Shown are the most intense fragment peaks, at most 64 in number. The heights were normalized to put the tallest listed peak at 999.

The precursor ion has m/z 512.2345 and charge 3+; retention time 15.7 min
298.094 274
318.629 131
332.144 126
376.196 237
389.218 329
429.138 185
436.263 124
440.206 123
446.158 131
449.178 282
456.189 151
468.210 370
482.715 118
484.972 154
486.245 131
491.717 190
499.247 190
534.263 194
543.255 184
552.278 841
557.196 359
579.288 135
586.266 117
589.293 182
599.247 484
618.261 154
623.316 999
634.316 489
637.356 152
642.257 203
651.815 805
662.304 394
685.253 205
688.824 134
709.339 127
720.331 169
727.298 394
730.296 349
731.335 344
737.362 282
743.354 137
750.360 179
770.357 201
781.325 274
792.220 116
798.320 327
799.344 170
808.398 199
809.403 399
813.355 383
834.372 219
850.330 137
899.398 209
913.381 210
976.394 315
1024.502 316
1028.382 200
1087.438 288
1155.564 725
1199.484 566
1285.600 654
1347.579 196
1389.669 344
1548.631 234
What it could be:
#1 GIC(cam)HMQANAYANGK 99%
Modified residues: carbamidomethylation on C3
Elemental formula: C63H99N21O20S2
Matched intensity: 29%
Cleavages seen: 7 of 13
Taxon: Flavobacterium johnsoniae
Observed mass: 1533.682 Da
Stretches of unproven order: G1-H4, A11-K14
Interpreted peaks:
298.094 274 none
318.629 131 none
332.144 126 none
376.196 237 none
389.218 329 y4+
429.138 185 internal C(cam)HM
436.263 124 none
440.206 123 a4+
446.158 131 none
449.178 282 none
456.189 151 none
468.210 370 b4+
482.715 118 none
484.972 154 none
486.245 131 none
491.717 190 none
499.247 190 none
534.263 194 none
543.255 184 none
552.278 841 y5+
557.196 359 internal C(cam)HMQ
579.288 135 none
586.266 117 none
589.293 182 none
599.247 484 b5+
618.261 154 none
623.316 999 y6+
634.316 489 none
637.356 152 none
642.257 203 none
651.815 805 none
662.304 394 none
685.253 205 none
688.824 134 none
709.339 127 none
720.331 169 y7-NH3+
727.298 394 b6+
730.296 349 none
731.335 344 none
737.362 282 y7+
743.354 137 none
750.360 179 none
770.357 201 none
781.325 274 b7-NH3+
792.220 116 none
798.320 327 none
799.344 170 none
808.398 199 y8+
809.403 399 none
813.355 383 none
834.372 219 none
850.330 137 none
899.398 209 none
913.381 210 none
976.394 315 none
1024.502 316 none
1028.382 200 none
1087.438 288 none
1155.564 725 none
1199.484 566 none
1285.600 654 none
1347.579 196 y12-NH3+
1389.669 344 none
1548.631 234 none

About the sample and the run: Sample origin: Flavobacterium johnsoniae. For digestion, trypsin was used. Spectrometer: timsTOF Pro.